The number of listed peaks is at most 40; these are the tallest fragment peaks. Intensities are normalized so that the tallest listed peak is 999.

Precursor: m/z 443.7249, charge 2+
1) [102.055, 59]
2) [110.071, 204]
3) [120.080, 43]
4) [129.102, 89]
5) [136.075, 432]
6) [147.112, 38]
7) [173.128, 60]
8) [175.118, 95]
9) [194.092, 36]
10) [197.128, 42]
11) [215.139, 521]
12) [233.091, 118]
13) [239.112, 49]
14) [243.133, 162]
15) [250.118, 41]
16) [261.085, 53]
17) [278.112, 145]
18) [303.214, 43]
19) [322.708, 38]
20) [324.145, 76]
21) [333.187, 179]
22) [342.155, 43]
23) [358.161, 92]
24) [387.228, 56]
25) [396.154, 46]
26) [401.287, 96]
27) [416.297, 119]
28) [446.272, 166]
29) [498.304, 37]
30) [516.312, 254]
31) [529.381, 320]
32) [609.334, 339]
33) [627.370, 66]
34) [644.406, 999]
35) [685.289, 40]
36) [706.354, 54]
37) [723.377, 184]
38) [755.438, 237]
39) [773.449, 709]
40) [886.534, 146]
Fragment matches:
* 175.118 = y1
* 333.187 = y3
* 446.272 = y4
* 609.334 = y5
* 723.377 = y6
* 278.112 = b2
* 706.354 = y6-NH3
* 261.085 = b2-NH3
* 250.118 = a2
* 136.075 = imm(Y)
Rank 1: YNYLASR
Assignment confidence: 99%
Competing matches: none
Modifications: none | Chemical formula: C40H59N11O12 | Theoretical neutral mass: 885.4345 Da | Intensity explained: 26% | Cleavages seen: 5 of 6 | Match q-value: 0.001 | Precursor neutral mass: 885.435 Da | Order taken from the database: A5-S6

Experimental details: Proteolysis was carried out with trypsin. The instrument used was Orbitrap Fusion Lumos.